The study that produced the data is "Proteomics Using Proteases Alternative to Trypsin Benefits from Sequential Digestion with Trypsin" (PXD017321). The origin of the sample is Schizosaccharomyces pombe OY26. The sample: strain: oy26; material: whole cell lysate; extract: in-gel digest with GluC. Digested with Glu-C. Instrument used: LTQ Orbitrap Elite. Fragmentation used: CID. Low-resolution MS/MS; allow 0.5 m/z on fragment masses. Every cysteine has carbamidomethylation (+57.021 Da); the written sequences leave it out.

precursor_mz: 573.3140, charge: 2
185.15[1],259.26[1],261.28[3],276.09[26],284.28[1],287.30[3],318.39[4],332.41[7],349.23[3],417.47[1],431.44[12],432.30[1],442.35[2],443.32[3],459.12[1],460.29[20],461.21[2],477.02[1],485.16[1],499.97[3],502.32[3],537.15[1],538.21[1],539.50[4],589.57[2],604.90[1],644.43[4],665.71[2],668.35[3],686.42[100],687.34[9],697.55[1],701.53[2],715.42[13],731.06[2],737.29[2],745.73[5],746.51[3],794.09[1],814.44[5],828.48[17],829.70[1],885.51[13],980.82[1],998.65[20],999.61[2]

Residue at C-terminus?
Glutamate [E].

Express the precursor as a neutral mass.
With 1.00728 as the proton mass, (m/z − 1.00728) × 2 = 1144.613 Da.

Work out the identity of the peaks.
261.28 [y2], 318.39 [y3], 431.44 [y4], 502.32 [y5], 686.42 [y7], 814.44 [y8], 332.41 [b3], 460.29 [b4], 644.43 [b6], 715.42 [b7], 828.48 [b8], 885.51 [b9], 998.65 [b10], 668.35 [y7-H2O], 443.32 [b4-NH3], 461.21 [b4 M+1], 687.34 [y7 M+1], 999.61 [b10 M+1]

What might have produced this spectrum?
* ALFQPSALGLE [99%]

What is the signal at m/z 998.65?
The annotation at m/z 998.65 is b10, which stands for the first 10 residues (ALFQPSALGL), charge 1+.

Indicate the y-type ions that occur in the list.
y2, y3, y4, y5, y7 and y8.

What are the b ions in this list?
b3, b4, b6, b7, b8, b9 and b10.

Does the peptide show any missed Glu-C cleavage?
There are none.